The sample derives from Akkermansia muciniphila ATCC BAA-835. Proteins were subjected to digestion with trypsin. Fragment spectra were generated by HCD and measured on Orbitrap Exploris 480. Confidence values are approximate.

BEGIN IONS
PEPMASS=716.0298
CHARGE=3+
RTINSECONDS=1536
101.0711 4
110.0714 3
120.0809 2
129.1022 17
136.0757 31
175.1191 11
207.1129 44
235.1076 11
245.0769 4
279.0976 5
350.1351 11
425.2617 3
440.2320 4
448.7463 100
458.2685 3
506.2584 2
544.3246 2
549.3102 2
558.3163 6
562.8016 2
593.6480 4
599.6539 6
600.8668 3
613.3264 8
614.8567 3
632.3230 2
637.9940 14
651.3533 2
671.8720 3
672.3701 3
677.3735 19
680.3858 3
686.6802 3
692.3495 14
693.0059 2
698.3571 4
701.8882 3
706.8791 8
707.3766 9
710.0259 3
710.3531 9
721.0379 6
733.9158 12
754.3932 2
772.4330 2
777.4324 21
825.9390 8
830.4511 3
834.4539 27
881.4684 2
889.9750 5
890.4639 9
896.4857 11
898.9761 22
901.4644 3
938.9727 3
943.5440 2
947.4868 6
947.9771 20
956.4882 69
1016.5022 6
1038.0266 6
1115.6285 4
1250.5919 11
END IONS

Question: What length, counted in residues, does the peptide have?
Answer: It has 17 residues.

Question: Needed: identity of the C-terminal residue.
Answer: Arginine, written R.

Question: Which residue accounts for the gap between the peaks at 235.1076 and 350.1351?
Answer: The spacing of 115.0275 matches aspartate (D), whose residue mass is 115.0269.

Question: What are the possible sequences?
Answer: AYDENSIKTLDWREHIR
Certainty: secure, 99%

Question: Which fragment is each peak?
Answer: 110.0714: H immonium, 136.0757: Y immonium, 175.1191: y1+, 207.1129: a2+, 235.1076: b2+, 245.0769: internal-DE, 279.0976: internal-YD, 350.1351: b3+, 425.2617: y3+, 440.2320: y6-NH3++, 448.7463: y6++, 506.2584: y7++, 562.8016: y8++, 599.6539: y14+++, 613.3264: y9++, 637.9940: y15+++, 677.3735: y10++, 692.3495: y16+++, 710.0259: precursor-H2O+++, 710.3531: precursor-NH3+++, 733.9158: y11++, 777.4324: y12++, 825.9390: y13-NH3++, 834.4539: y13++, 889.9750: y14-H2O++, 890.4639: y14-NH3++, 896.4857: y6+, 898.9761: y14++, 947.4868: y15-H2O++, 947.9771: y15-NH3++, 956.4882: y15++, 1038.0266: y16++, 1250.5919: b11+